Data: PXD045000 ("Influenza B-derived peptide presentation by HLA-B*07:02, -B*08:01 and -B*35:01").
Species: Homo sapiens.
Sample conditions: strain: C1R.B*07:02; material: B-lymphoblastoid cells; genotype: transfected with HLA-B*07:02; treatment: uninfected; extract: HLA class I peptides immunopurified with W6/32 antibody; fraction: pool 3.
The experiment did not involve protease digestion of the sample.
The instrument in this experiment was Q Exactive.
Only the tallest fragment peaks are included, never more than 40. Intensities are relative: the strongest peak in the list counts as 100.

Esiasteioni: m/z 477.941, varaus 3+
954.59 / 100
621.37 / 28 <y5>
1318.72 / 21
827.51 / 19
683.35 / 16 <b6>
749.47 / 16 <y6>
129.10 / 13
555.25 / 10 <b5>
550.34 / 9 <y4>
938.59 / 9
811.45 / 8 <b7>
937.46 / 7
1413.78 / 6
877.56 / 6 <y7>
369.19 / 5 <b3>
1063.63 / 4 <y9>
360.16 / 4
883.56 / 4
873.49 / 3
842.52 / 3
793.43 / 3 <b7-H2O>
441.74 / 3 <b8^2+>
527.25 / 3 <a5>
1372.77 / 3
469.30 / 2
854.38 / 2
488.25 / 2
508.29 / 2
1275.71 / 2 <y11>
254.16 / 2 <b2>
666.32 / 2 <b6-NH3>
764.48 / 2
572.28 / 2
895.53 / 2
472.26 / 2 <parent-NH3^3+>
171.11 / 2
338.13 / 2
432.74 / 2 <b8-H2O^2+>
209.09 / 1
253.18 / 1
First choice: RPDGEKKAYVRL (0.99)
Formula: C63H106N20O18; Calculated mass: 1430.7994 Da; Matched intensity: 36%; Species: Homo sapiens; Precursor neutral mass: 1430.801 Da; Order not fixed by the main ion series: G4-E5, Y9-L12